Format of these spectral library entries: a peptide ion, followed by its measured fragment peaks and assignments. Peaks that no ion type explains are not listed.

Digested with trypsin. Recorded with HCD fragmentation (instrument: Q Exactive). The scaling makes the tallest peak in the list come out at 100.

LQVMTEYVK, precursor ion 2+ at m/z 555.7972
```
ion 101.071: 20 Imm-Q
ion 102.056: 11 Imm-E
ion 129.103: 27 y1-H2O+
ion 147.113: 22 y1+
ion 225.124: 27 b2-NH3+
ion 242.150: 100 b2+
ion 246.180: 14 y2+
ion 341.219: 10 b3+
ion 394.162: 15 internal TEY
ion 409.246: 22 y3+
ion 490.253: 19 y8-H2O++
ion 525.202: 15 internal MTEY
ion 538.288: 15 y4+
ion 639.334: 32 y5+
ion 770.375: 44 y6+
ion 869.445: 91 y7+
ion 980.470: 31 y8-NH3+
```
Probability: 99%

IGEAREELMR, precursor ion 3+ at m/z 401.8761
```
ion 102.055: 3 Imm-E
ion 104.053: 4 Imm-M
ion 158.092: 3 y1-NH3+
ion 159.077: 4 internal GE-CO
ion 175.119: 20 y1+
ion 187.072: 3 internal GE
ion 408.704: 4 y6-NH3++
ion 419.242: 5 y3+
ion 452.737: 29 y7++
ion 508.255: 3 y8-H2O++
ion 517.260: 6 y8++
ion 537.259: 4 y9-NH3++
ion 545.770: 100 y9++
ion 677.325: 8 y5+
ion 785.380: 8 b7+
ion 887.444: 4 y7-NH3+
```
Probability: 99%

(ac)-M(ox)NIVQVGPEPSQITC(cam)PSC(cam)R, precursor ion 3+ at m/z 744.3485
```
ion 101.071: 11 Imm-Q
ion 155.081: 18 internal GP
ion 190.053: 90 b1+
ion 200.140: 59 internal NI-CO
ion 227.103: 22 internal PE
ion 228.133: 53 internal NI
ion 284.126: 18 internal GPE
ion 295.140: 12 internal PSQ-H2O
ion 304.096: 96 b2+
ion 313.151: 20 internal PSQ
ion 327.202: 19 internal NIV
ion 389.186: 51 a3+
ion 417.181: 100 b3+
ion 516.247: 41 b4+
ion 519.234: 72 y4+
ion 603.276: 40 y10++
ion 679.264: 43 y5+
ion 780.315: 92 y6+
ion 849.392: 10 y15-H2O++
ion 893.398: 45 y7+
ion 1021.453: 15 y8+
ion 1108.481: 20 y9+
ion 1205.536: 73 y10+
ion 1431.649: 13 y12+
ion 1488.655: 20 y13+
ion 1587.719: 10 y14+
ion 1588.728: 12 y14+ M+1
```
Probability: 99%

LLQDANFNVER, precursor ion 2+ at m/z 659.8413
```
ion 101.071: 50 Imm-Q
ion 175.121: 41 y1+
ion 199.182: 100 a2+
ion 304.161: 26 y2+
ion 517.273: 46 y4+
ion 537.745: 29 y9-H2O++
ion 778.380: 36 y6+
ion 849.423: 72 y7+
ion 964.441: 95 y8+
ion 1075.481: 42 y9-NH3+
ion 1092.499: 77 y9+
ion 1205.587: 30 y10+
```
Probability: 99%